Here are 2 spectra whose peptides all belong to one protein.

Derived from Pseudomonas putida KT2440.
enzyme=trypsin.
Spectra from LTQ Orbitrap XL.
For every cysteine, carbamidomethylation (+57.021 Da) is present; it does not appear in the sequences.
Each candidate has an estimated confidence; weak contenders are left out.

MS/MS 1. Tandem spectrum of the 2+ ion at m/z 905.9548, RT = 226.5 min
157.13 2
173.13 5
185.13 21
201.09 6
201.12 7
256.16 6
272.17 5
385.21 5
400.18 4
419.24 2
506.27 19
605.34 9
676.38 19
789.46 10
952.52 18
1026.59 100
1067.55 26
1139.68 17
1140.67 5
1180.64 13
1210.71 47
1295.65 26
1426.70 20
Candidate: LAAEMDLDYLAVSFPR
Match confidence: 95%
Matched peaks:
y2	272.17
y3	419.24
y4	506.27
y5	605.34
y6	676.38
y7	789.46
y8	952.52
y9	1067.55
y10	1180.64
y11	1295.65
y12	1426.70
b2	185.13
b3	256.16
b4	385.21
a2	157.13
internal-AE	201.09

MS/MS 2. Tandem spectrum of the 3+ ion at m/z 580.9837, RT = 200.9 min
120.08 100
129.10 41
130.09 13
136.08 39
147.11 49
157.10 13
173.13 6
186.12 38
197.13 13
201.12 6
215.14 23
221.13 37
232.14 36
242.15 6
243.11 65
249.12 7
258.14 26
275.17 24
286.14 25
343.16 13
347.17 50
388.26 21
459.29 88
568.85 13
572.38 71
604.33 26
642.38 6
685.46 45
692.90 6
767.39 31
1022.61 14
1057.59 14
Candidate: GDLGVEIGDAELIAIQK
Match confidence: 99%
Matched peaks:
y1	147.11
y2	275.17
y3	388.26
y4	459.29
y5	572.38
y6	685.46
y10	1057.59
b3	286.14
b4	343.16
y1-H2O	129.10
y1-NH3	130.09
a3	258.14
internal-GV	157.10
internal-IQ	242.15

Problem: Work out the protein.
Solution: Pyruvate kinase (pykA, Q88N54).

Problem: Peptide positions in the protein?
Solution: LAAEMDLDYLAVSFPR (182-197), GDLGVEIGDAELIAIQK (249-265).

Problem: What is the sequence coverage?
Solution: Covered: 33 of 484 residues = 7%.